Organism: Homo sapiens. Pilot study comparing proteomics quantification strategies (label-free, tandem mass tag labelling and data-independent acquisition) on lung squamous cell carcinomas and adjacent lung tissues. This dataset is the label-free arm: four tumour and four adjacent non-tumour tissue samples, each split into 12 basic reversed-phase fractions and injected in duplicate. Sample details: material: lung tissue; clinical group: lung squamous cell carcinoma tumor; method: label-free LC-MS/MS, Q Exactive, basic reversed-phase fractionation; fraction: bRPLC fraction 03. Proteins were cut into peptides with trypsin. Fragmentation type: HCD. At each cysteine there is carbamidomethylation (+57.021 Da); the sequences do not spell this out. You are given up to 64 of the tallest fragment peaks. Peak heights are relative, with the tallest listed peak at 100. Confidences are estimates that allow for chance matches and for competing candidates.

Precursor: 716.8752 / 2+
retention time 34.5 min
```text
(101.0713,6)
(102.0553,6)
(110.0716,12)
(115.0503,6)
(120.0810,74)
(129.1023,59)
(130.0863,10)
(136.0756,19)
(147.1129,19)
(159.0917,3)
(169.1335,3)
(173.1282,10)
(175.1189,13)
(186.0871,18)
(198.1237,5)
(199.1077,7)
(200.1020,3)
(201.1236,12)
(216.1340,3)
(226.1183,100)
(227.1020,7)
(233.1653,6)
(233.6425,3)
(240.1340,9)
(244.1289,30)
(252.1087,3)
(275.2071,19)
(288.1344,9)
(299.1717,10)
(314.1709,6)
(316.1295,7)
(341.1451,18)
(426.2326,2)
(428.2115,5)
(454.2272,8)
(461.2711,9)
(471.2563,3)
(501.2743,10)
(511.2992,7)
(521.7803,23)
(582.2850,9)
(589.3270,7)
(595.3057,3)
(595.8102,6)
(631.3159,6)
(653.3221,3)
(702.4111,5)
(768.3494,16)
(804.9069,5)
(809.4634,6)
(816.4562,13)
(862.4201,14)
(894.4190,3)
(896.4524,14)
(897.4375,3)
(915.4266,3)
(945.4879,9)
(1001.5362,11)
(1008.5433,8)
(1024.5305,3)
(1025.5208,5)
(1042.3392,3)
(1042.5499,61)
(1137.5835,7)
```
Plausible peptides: {"[Carbamyl]-SLFPENLQADKK": "99%"}
Calculated mass: 1431.7358 Da; Error: +0.0 ppm; Cleavages seen: 9 of 11; Protein match: Unconventional myosin-Ie (MYO1E, Q12965); Residues: 544-555; Order not fixed by the main ion series: S1-L2, A9-D10
Annotated peaks:
```text
(101.0713,6) imm Q
(102.0553,6) imm E
(110.0716,12) unassigned
(115.0503,6) unassigned
(120.0810,74) imm F
(129.1023,59) y1-H2O
(130.0863,10) y1-NH3
(136.0756,19) unassigned
(147.1129,19) y1
(159.0917,3) unassigned
(169.1335,3) unassigned
(173.1282,10) unassigned
(175.1189,13) unassigned
(186.0871,18) unassigned
(198.1237,5) unassigned
(199.1077,7) int. PE-CO
(200.1020,3) int. QA
(201.1236,12) unassigned
(216.1340,3) a2
(226.1183,100) b2-H2O
(227.1020,7) int. PE
(233.1653,6) unassigned
(233.6425,3) unassigned
(240.1340,9) unassigned
(244.1289,30) b2
(252.1087,3) unassigned
(275.2071,19) y2
(288.1344,9) unassigned
(299.1717,10) unassigned
(314.1709,6) unassigned
(316.1295,7) unassigned
(341.1451,18) int. PEN
(426.2326,2) unassigned
(428.2115,5) int. LQAD
(454.2272,8) int. PENL
(461.2711,9) y4
(471.2563,3) unassigned
(501.2743,10) unassigned
(511.2992,7) unassigned
(521.7803,23) y9²⁺
(582.2850,9) int. PENLQ
(589.3270,7) y5
(595.3057,3) y10²⁺
(595.8102,6) unassigned
(631.3159,6) unassigned
(653.3221,3) int. PENLQA
(702.4111,5) y6
(768.3494,16) unassigned
(804.9069,5) unassigned
(809.4634,6) unassigned
(816.4562,13) y7
(862.4201,14) unassigned
(894.4190,3) unassigned
(896.4524,14) unassigned
(897.4375,3) unassigned
(915.4266,3) unassigned
(945.4879,9) y8
(1001.5362,11) unassigned
(1008.5433,8) unassigned
(1024.5305,3) y9-H2O
(1025.5208,5) unassigned
(1042.3392,3) unassigned
(1042.5499,61) y9
(1137.5835,7) unassigned
```